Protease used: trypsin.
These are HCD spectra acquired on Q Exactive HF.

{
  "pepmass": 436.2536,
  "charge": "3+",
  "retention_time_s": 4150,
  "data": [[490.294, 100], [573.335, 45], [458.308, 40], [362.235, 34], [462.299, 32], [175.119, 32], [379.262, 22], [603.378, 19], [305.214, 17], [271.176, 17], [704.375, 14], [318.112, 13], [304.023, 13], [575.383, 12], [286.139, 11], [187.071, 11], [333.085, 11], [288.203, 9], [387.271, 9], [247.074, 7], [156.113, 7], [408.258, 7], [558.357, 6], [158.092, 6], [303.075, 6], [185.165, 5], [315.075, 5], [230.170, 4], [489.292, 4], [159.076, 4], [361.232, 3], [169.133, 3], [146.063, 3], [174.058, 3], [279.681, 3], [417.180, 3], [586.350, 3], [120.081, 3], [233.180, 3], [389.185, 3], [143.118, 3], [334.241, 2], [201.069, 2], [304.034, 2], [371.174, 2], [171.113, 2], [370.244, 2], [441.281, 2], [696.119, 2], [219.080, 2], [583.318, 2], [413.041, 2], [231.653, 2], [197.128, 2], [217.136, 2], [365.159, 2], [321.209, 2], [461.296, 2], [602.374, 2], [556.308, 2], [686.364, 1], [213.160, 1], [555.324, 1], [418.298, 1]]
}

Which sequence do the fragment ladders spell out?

The precursor m/z of 436.2536 at charge 3+ translates to a neutral mass of 1305.739 Da.

Starting from water plus a proton (19.018), the y series reads from the C-terminus:
y1 175.119: +156.101 = R
y2 288.203: +113.084 = L/I
y3 387.271: +99.068 = V
y4 458.308: +71.037 = A
y5 573.335: +115.027 = D
y6 704.375: +131.040 = M
Taking the last y ion from MH+ leaves 602.37 = a stretch of undetermined residues

b ions in order from the N-terminus, measured from a proton (1.007):
b1 362.235: +361.228 = G with the terminal +304.21
b2 490.294: +128.059 = Q
b3 603.378: +113.084 = L/I

The match is (+304.21)-GQIMDAVIR (calculated mass 1305.740 Da). Telling L from I takes more than these masses.

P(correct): 99%
Peak labels: 490.294 (b2); 573.335 (y5); 458.308 (y4); 362.235 (b1); 462.299 (a2); 175.119 (y1); 603.378 (b3); 305.214 (tag ion); 271.176 (y2-NH3); 704.375 (y6); 318.112 (int MDA); 575.383 (a3); 286.139 (int DAV); 187.071 (int DA); 288.203 (y2); 387.271 (y3); 247.074 (int MD); 158.092 (y1-NH3); 185.165 (int VI-CO); 159.076 (int DA-CO); 417.180 (int MDAV); 586.350 (b3-NH3); 143.118 (int AV-CO); 334.241 (a1); 171.113 (int AV); 370.244 (y3-NH3); 441.281 (y4-NH3); 219.080 (int MD-CO); 556.308 (y5-NH3); 686.364 (y6-H2O); 213.160 (int VI); 555.324 (y5-H2O)